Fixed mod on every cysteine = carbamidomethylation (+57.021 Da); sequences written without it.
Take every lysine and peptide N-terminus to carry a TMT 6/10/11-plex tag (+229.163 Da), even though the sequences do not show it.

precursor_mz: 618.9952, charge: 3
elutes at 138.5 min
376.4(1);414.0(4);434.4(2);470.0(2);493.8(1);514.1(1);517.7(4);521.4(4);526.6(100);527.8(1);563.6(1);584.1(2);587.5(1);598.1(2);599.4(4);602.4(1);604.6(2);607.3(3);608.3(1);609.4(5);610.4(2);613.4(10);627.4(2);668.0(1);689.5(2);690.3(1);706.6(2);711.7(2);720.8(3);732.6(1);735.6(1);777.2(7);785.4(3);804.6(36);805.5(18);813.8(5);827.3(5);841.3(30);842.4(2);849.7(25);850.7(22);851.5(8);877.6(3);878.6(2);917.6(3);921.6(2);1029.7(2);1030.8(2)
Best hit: no reliable match

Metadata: Organism(s): Mus musculus. Cross-sectional aging study of hearts from genetically diverse Diversity Outbred mice at 6, 12 and 18 months of age, combining transcriptome and TMT proteome data to find age-related changes and genetic loci modulating them. Ten mice of mixed age and sex were labelled per TMT 10-plex batch, and each batch was fractionated. Whole hearts lysed in SDS buffer, reduced/alkylated, methanol/chloroform precipitated, Lys-C/trypsin digested, TMT 10-plex labelled, basic reversed-phase fractionated into 24 fractions, LC-MS/MS on Orbitrap Fusion. Recorded for this sample: strain: Diversity Outbred; material: heart; mixed in run: 10 mice of ages 6, 12 and 18 months, both sexes. Digest: trypsin. The mass spectrometer used was Orbitrap Fusion, with CID as the fragmentation method. Fragment tolerance: 0.5 m/z.